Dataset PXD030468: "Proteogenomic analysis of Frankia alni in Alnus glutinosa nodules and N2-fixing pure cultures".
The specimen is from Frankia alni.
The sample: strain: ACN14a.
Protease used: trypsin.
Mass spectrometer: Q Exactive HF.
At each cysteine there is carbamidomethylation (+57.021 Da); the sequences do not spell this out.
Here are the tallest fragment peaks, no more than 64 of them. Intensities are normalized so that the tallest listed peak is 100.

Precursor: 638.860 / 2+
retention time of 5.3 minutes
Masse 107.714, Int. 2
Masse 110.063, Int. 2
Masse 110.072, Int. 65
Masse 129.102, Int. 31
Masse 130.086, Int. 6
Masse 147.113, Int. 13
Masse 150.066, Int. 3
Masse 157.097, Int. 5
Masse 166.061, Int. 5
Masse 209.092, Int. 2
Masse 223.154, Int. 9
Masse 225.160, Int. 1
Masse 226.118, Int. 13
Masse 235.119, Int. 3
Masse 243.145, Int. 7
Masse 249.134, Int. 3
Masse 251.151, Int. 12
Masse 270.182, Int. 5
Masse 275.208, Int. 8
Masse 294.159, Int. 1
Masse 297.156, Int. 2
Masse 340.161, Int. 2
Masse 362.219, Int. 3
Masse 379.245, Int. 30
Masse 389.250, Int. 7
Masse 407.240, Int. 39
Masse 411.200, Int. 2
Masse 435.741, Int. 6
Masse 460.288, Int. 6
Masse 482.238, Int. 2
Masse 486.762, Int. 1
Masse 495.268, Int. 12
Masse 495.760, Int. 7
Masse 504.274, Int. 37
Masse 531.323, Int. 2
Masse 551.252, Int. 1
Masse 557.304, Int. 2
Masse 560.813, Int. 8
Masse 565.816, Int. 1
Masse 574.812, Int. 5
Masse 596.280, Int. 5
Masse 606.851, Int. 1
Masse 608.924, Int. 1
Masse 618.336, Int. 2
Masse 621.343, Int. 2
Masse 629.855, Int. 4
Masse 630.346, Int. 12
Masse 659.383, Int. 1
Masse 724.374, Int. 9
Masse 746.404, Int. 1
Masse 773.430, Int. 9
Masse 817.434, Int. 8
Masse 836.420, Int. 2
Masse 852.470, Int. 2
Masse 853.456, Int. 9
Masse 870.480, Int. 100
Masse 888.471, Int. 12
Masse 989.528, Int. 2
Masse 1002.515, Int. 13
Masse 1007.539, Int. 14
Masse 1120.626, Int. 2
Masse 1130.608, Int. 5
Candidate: GVIHPNQAANKK (prob. 99%)
Formula: C55H93N19O16
Monoisotopic mass: 1275.7048 Da
Bonds covered: 10 of 11
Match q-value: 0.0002
From protein: Small ribosomal subunit protein bS20 (rpsT, Q0RP83)
Observed mass: 1275.705 Da
Annotated peaks: immonium H 110.072, a2+ 129.102, y1-NH3+ 130.086, y1+ 147.113, b2+ 157.097, int(IH-CO) 223.154, int(HP) 235.119, int(NK) 243.145, int(IH) 251.151, b3+ 270.182, y2+ 275.208, int(PNQ) 340.161, a4+ 379.245, y3+ 389.250, b4+ 407.240, int(PNQA) 411.200, y8++ 435.741, y4+ 460.288, int(PNQAA) 482.238, y9-NH3++ 495.760, y9++ 504.274, y5+ 531.323, y10++ 560.813, int(PNQAAN) 596.280, b6+ 618.336, precursor-H2O++ 629.855, precursor-NH3++ 630.346, y6+ 659.383, b7+ 746.404, y7+ 773.430, b8+ 817.434, y8-NH3+ 853.456, y8+ 870.480, b9+ 888.471, b10+ 1002.515, y9+ 1007.539, y10+ 1120.626, b11+ 1130.608